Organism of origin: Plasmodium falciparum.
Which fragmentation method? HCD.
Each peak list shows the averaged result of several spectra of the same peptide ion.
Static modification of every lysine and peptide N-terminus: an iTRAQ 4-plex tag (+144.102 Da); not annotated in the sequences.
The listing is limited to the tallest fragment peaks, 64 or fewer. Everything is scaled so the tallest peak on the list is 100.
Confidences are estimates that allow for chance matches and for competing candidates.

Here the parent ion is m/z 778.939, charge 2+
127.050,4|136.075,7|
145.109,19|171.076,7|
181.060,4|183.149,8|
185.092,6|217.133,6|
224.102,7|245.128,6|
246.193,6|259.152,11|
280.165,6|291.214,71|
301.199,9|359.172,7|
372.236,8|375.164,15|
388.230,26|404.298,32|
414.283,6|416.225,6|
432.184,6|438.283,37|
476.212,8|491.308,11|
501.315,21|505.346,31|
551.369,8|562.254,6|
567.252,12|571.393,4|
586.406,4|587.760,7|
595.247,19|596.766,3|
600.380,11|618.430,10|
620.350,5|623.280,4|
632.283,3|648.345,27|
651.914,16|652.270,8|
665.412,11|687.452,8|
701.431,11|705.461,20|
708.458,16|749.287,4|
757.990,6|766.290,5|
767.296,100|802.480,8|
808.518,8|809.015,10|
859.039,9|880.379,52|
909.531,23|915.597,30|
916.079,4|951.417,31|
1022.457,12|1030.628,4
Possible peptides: {"NLFEPFNIFK": "high, 99%"}
Chemical formula: C71[13C]6H113N15[15N]2O17 | Calculated monoisotopic mass: 1555.8642 Da | Residues the ladder does not order: F3-E4, P5-F6
Interpreted peaks:
whole tag: 145.109
b1: 259.152
y1: 291.214
int. PFN: 359.172
b2: 372.236
y2: 438.283
a3: 491.308
y3: 551.369
a4: 620.350
b4: 648.345
y4: 665.412
y6: 909.531